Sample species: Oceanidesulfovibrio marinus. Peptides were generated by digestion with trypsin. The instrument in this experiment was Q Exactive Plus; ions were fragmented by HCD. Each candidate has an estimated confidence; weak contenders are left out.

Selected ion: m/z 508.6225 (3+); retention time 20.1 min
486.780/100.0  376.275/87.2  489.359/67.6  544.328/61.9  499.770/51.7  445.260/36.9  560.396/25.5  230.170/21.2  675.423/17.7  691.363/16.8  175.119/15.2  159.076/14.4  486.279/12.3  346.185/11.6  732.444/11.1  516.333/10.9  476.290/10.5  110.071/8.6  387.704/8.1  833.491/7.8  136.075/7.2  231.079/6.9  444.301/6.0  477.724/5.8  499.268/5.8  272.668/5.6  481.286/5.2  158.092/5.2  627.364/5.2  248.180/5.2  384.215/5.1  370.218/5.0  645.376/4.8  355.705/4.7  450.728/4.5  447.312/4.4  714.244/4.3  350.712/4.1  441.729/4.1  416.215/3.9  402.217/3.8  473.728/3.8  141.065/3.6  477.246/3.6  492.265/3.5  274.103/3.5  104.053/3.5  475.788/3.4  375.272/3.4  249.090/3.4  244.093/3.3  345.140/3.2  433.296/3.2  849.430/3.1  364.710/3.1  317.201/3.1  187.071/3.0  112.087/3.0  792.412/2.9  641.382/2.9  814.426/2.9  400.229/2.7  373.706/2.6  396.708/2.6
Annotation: {"376.275": "y1 +K(+229.16)", "489.359": "y2 +I", "560.396": "y3 +A", "675.423": "y4 +N(+0.98)", "732.444": "y5 +G", "833.491": "y6 +T", "317.201": "b1 +(+229.16)-S", "445.260": "b2 +Q", "544.328": "b3 +V", "691.363": "b4 +M(+15.99)", "792.412": "b5 +T", "849.430": "b6 +G", "627.364": "b4-CH4SO", "516.333": "a3", "141.065": "internal-TG-H2O", "159.076": "internal-TG", "187.071": "internal-N(+0.98)A", "231.079": "internal-M(+15.99)T-H2O", "244.093": "internal-GN(+0.98)A", "249.090": "internal-M(+15.99)T", "274.103": "internal-TGN(+0.98)", "345.140": "internal-TGN(+0.98)A", "104.053": "immonium M", "230.170": "tag ion"}
Hits:
1. (+229.16)-SQVM(+15.99)TGN(+0.98)AIK(+229.16) - 99%
Molecular formula: C59[13C]8H116N14[15N]2O21S
Theoretical neutral mass: 1522.8431 Da
Error: +1.7 ppm
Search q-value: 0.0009
Order taken from the database: none